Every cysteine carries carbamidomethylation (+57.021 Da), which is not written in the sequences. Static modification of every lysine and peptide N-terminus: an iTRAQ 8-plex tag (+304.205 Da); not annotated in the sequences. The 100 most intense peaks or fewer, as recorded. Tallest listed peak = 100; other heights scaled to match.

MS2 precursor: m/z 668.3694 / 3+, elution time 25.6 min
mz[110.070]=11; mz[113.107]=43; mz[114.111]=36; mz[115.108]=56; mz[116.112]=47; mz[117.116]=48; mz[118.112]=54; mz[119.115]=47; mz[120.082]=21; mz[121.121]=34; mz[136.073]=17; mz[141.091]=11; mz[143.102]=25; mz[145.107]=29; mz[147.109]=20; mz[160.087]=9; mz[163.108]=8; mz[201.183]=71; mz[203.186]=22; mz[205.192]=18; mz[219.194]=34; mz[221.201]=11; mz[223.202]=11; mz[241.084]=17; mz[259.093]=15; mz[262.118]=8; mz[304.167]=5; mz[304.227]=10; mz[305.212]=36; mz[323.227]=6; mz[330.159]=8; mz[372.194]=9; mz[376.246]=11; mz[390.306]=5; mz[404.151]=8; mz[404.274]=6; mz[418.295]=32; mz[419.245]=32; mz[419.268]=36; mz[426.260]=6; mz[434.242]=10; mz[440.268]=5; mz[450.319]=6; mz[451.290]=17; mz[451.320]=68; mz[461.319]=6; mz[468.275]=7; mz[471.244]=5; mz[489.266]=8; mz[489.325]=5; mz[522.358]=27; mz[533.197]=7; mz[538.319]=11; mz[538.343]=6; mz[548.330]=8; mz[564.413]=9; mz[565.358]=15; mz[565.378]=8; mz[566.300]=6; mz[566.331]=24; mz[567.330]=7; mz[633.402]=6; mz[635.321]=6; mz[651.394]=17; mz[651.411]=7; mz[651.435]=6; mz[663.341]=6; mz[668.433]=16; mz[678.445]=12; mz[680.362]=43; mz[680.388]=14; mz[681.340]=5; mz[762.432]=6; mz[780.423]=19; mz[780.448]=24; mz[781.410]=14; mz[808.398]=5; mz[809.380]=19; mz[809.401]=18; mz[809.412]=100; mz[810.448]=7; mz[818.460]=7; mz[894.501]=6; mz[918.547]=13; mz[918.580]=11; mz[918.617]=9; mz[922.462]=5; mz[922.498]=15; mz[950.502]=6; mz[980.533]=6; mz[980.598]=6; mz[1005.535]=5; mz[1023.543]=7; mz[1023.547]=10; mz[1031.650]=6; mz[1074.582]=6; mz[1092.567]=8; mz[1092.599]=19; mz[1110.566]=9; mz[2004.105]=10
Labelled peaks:
113.107,reporter ion
114.111,reporter ion
115.108,reporter ion
116.112,reporter ion
117.116,reporter ion
118.112,reporter ion
119.115,reporter ion
121.121,reporter ion
305.212,tag ion
451.320,y1
522.358,y2
538.319,a2
566.331,b2
567.330,b2 13C
633.402,y3-H2O
651.394,y3
663.341,b3-NH3
680.362,b3
762.432,y4-H2O
780.448,y4
809.412,b4
894.501,a5
922.498,b5
1005.535,b6-H2O
1023.543,b6
1092.567,b7-H2O
1110.566,b7
Best candidate: NFNEITSIEEAK
Reliability: 99%
Mods: only the fixed ones
Calculated monoisotopic mass: 2002.0832 Da
Bonds covered: 10 of 11
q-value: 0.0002
Precursor neutral mass: 2002.086 Da

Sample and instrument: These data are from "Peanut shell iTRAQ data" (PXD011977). Species: Arachis hypogaea. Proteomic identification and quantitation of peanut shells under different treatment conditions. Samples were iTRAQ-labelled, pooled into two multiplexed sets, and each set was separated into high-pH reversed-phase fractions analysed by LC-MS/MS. Sample details: run type: fraction series; material: shell; extract: high-pH reversed-phase peptide fraction; itraq channels: mixed treatment conditions. The protein sample was treated with trypsin for digestion. Mass spectrometer: TripleTOF 5600.